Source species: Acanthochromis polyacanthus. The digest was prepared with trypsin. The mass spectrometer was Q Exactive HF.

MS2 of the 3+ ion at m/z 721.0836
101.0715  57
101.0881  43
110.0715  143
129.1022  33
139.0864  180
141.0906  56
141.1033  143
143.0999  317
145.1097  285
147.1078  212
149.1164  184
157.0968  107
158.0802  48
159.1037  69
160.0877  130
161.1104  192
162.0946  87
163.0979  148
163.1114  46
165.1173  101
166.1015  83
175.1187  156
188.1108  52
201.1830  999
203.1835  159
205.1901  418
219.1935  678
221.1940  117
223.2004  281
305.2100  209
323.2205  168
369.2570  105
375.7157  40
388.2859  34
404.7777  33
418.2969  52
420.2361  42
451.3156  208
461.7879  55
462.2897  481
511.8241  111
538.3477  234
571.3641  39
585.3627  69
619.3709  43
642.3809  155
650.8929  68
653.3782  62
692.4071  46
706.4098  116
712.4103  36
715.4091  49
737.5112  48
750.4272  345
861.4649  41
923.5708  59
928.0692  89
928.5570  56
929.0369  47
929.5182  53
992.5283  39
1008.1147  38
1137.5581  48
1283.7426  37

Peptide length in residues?
Number of residues: 11.

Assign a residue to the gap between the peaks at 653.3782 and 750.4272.
The gap amounts to 97.0490; the matching residue is proline (P) at residue mass 97.0528.

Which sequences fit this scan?
(itraq8)-K(itraq8)ADVFNQPDSK(itraq8)
Match confidence: high
Next best: none

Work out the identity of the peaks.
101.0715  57 imm. Q
101.0881  43 unassigned
110.0715  143 unassigned
129.1022  33 unassigned
139.0864  180 unassigned
141.0906  56 unassigned
141.1033  143 unassigned
143.0999  317 unassigned
145.1097  285 unassigned
147.1078  212 unassigned
149.1164  184 unassigned
157.0968  107 unassigned
158.0802  48 unassigned
159.1037  69 unassigned
160.0877  130 unassigned
161.1104  192 unassigned
162.0946  87 unassigned
163.0979  148 unassigned
163.1114  46 unassigned
165.1173  101 unassigned
166.1015  83 unassigned
175.1187  156 unassigned
188.1108  52 unassigned
201.1830  999 unassigned
203.1835  159 unassigned
205.1901  418 unassigned
219.1935  678 unassigned
221.1940  117 unassigned
223.2004  281 unassigned
305.2100  209 cleaved tag
323.2205  168 unassigned
369.2570  105 b1^2+
375.7157  40 y4^2+
388.2859  34 unassigned
404.7777  33 b2^2+
418.2969  52 unassigned
420.2361  42 unassigned
451.3156  208 y1
461.7879  55 unassigned
462.2897  481 b3^2+
511.8241  111 b4^2+
538.3477  234 y2
571.3641  39 unassigned
585.3627  69 b5^2+
619.3709  43 unassigned
642.3809  155 b6^2+
650.8929  68 unassigned
653.3782  62 y3
692.4071  46 unassigned
706.4098  116 b7^2+
712.4103  36 unassigned
715.4091  49 p-NH3^3+
737.5112  48 b1
750.4272  345 y4
861.4649  41 y5-NH3
923.5708  59 b3
928.0692  89 unassigned
928.5570  56 unassigned
929.0369  47 unassigned
929.5182  53 unassigned
992.5283  39 y6
1008.1147  38 unassigned
1137.5581  48 unassigned
1283.7426  37 b6

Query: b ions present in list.
b1, b2, b3, b4, b5, b6 and b7.